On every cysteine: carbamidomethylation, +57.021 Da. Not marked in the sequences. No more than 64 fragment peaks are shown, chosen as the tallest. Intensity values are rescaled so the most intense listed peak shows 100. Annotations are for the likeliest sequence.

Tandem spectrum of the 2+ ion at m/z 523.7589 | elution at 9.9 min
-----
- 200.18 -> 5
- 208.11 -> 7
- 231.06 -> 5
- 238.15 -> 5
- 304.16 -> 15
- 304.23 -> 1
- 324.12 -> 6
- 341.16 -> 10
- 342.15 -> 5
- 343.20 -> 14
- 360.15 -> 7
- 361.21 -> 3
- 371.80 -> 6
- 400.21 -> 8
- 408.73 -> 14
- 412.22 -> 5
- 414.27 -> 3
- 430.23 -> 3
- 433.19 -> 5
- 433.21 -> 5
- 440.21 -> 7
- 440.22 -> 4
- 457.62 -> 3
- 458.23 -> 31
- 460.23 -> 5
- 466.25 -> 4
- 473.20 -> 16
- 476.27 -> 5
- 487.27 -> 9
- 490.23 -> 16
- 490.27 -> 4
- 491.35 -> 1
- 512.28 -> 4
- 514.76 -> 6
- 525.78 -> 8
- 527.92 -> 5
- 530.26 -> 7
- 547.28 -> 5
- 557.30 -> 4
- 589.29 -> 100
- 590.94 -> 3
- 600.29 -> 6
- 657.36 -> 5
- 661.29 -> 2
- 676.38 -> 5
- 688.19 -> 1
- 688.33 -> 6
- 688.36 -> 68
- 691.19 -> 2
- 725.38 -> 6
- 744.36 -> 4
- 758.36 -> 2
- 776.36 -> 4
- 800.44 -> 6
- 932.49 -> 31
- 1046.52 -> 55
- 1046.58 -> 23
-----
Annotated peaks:
  304.16 y2 +ER
  490.23 y4 +GE
  589.29 y5 +V
  688.36 y6 +V
  408.73 y7++ +K
  466.25 y8++ +D
  231.06 b2 +DD
  458.23 b4 +KV
  557.30 b5 +V
  473.20 y4-NH3
  430.23 a4
  514.76 parent-H2O++
  1046.52 parent
  343.20 int DKV
Peptide candidates: {"DDKVVGEER": "high, 99%"}
Modifications: none
Formula: C42H71N13O18
Calculated monoisotopic mass: 1045.5040 Da
Intensity explained: 58%
Backbone bonds with an ion: 6 of 8
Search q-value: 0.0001
From protein: Glucose / sorbosone dehydrogenase (CCNA_01575, A0A0H3C7S1)
Position in protein: 362-370
Protein's organism: Caulobacter vibrioides
Precursor neutral mass: 1045.503 Da
Residues whose order the peaks leave open: G6-E7, E8-R9

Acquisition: The sample under study is from Caulobacter vibrioides NA1000. Conditions of this sample: strain: NA1000; medium: PYE. Cleavage enzyme: trypsin. Instrument: timsTOF Pro.